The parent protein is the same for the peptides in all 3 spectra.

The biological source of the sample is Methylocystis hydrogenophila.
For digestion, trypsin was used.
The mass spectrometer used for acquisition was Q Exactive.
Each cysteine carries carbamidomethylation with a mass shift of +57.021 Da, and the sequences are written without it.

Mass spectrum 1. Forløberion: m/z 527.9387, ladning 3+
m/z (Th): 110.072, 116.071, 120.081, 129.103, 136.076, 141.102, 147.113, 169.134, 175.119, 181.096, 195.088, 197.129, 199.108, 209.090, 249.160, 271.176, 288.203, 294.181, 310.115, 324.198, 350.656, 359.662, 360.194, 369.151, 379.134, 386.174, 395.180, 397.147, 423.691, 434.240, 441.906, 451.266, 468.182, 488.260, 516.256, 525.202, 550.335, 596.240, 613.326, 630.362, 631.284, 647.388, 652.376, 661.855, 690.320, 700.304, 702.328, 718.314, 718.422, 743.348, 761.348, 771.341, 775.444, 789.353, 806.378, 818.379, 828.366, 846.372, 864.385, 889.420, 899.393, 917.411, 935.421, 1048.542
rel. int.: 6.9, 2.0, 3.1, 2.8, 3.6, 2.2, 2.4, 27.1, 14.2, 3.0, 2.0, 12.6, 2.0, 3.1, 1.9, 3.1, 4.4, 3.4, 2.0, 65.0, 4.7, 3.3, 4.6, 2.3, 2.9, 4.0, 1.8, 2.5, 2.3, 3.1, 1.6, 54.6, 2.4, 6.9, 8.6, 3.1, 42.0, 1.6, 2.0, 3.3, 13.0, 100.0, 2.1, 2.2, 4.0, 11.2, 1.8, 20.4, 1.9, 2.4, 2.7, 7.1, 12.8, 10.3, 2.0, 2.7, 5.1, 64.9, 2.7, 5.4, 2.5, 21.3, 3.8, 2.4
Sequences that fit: {"EPLGHDSAGAPVYLR": "99%"}
Peak identities:
647.388 y5
324.198 y5++
846.372 b9-H2O
451.266 y3
550.335 y4
169.134 internal PV-CO
917.411 b10-H2O
718.314 b7-H2O
175.119 y1
631.284 b6-H2O
775.444 y7
197.129 internal PV
789.353 b8-H2O
516.256 b5-H2O
110.072 imm. H
360.194 internal PVY
288.203 y2
935.421 b10
136.076 imm. Y
359.662 b7-H2O++
630.362 y5-NH3
434.240 y3-NH3
271.176 y2-NH3
209.090 b2-H2O
864.385 b9
397.147 internal GHDS
1048.542 y10
423.691 b9-H2O++
195.088 internal GH
310.115 internal GHD
199.108 a2
718.422 y6
395.180 b8-H2O++

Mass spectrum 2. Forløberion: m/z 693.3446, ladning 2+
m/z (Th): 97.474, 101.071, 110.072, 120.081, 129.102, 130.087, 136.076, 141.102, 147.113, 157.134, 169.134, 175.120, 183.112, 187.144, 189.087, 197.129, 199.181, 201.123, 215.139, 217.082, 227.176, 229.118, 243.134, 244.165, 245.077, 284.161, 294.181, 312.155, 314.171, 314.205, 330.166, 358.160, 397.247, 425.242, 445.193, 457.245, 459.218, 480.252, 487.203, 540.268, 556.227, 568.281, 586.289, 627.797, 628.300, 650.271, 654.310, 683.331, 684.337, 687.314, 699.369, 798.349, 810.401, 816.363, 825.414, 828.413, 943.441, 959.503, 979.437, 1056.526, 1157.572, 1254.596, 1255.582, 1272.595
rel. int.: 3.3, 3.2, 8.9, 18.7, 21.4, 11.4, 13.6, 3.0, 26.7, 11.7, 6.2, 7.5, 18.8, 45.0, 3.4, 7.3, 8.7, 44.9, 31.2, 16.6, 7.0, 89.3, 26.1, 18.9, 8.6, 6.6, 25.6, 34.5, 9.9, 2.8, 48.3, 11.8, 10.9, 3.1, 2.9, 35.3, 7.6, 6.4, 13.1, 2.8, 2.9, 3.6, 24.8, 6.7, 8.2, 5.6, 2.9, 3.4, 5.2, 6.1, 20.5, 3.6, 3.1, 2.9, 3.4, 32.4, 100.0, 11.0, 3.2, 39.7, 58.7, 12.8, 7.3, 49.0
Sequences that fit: {"IDTLDELEYFK": "99%"}
Peak identities:
943.441 y7
229.118 b2
1157.572 y9
1272.595 y10
330.166 b3
187.144 internal TL-CO
201.123 a2
1056.526 y8
457.245 y3
312.155 b3-H2O
828.413 y6
215.139 internal TL
147.113 y1
243.134 internal EL
294.181 y2
586.289 y4
129.102 y1-H2O
699.369 y5
120.081 imm. F
217.082 internal DT
136.076 imm. Y
487.203 internal DELE
1254.596 y10-H2O
358.160 internal LDE
130.087 y1-NH3
245.077 internal DE
628.300 y10-H2O++ isotope
1255.582 y10-NH3
197.129 internal TL-H2O
627.797 y10-H2O++
687.314 b6
684.337 p-H2O++
568.281 y4-H2O
189.087 internal DT-CO
425.242 b4-H2O
810.401 y6-H2O
445.193 internal DTLD
540.268 b5-H2O

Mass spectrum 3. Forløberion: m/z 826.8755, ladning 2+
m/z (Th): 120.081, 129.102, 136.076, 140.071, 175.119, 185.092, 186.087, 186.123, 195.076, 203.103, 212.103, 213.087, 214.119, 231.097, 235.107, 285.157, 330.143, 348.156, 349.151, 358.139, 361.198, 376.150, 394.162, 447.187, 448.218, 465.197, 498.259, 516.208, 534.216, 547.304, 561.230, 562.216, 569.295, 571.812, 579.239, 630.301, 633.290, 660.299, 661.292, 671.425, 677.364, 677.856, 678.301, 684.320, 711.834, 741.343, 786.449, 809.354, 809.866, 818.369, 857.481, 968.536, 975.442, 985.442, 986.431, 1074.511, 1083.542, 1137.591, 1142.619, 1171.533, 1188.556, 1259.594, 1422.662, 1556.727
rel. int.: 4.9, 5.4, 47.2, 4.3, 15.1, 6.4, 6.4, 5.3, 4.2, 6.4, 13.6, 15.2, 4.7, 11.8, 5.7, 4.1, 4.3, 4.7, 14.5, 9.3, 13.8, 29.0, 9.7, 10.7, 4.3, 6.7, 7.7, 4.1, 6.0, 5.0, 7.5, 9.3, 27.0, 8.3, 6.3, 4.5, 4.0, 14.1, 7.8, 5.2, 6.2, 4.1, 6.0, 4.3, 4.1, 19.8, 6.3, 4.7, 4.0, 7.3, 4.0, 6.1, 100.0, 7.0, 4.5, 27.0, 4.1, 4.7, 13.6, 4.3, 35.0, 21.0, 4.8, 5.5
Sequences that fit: {"ETYANVFSGDAHWR": "99%"}
Peak identities:
975.442 y8
136.076 imm. Y
1188.556 y10
376.150 b3-H2O
1074.511 y9
569.295 y4
1259.594 y11
741.343 y6
213.087 b2-H2O
175.119 y1
349.151 internal YAN
660.299 b6-H2O
361.198 y2
231.097 b2
447.187 b4-H2O
394.162 b3
562.216 b5-NH3
661.292 b6-NH3
498.259 y3
561.230 b5-H2O
818.369 p-NH3++
465.197 b4
186.087 internal AN
203.103 a2
579.239 b5
678.301 b6
235.107 internal YA
186.123 internal NV-CO
120.081 imm. F
1422.662 y12
214.119 internal NV
630.301 y11++
448.218 internal YANV
684.320 y5
1171.533 y10-NH3
285.157 internal ANV
711.834 y12++

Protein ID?
Aconitate hydratase (acnA, A0ABX6EJ83, Methylocystis rosea).

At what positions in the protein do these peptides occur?
EPLGHDSAGAPVYLR (576-590), ETYANVFSGDAHWR (614-627), IDTLDELEYFK (879-889).

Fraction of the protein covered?
They account for 40 of the protein's 903 residues (4%).